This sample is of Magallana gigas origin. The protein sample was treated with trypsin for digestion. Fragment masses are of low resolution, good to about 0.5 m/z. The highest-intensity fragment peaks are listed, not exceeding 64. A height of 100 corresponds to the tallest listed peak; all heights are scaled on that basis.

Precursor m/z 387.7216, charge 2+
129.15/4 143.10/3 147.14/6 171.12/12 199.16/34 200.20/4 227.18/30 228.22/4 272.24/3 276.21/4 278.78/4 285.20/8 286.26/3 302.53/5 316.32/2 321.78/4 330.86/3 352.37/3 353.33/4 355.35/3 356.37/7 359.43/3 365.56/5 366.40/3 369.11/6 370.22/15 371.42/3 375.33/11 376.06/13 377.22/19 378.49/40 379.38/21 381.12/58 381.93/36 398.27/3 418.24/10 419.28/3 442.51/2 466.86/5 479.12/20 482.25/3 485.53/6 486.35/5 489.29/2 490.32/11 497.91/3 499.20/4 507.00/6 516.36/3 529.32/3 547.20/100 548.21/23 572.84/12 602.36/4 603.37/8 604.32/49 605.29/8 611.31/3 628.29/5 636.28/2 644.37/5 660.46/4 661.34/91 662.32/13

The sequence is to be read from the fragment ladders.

Taking the precursor at m/z 387.7216 with its charge of 2+, we get a neutral mass of 773.429 Da.

We read the y series from the C-terminus, starting from water plus a proton (19.018):
y1 147.14: +128.12 = K/Q
y2 276.21: +129.07 = E
y3 377.22: +101.01 = T
y4 490.32: +113.10 = L/I
y5 604.32: +114.00 = N
y6 661.34: +57.02 = G
Last y ion to whole peptide (MH+): 113.10 = L/I

b series (read from the N-terminus; start 1.007, a proton):
b2 171.12: +170.11 = a gap consistent with A + V, or G + L/I
b3 285.20: +114.08 = N
b4 398.27: +113.07 = L/I
b5 499.20: +100.93 = T
b6 628.29: +129.09 = E
Interval from the last b ion to the full peptide (MH+ less H2O): 128.14 = K/Q

Answer: the peptide is IGNITEK, with calculated mass 773.428 Da. The ladders do not distinguish L from I or K from Q.

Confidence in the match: firm
Peak annotations: 147.14 (y1+); 276.21 (y2+); 377.22 (y3+); 490.32 (y4+); 604.32 (y5+); 661.34 (y6+); 171.12 (b2+); 285.20 (b3+); 398.27 (b4+); 499.20 (b5+); 628.29 (b6+); 129.15 (y1-H2O+); 644.37 (y6-NH3+); 482.25 (b5-NH3+); 611.31 (b6-NH3+); 143.10 (a2+); 370.22 (a4+); 378.49 (parent-H2O++); 605.29 (y5+ 13C); 662.32 (y6+ 13C)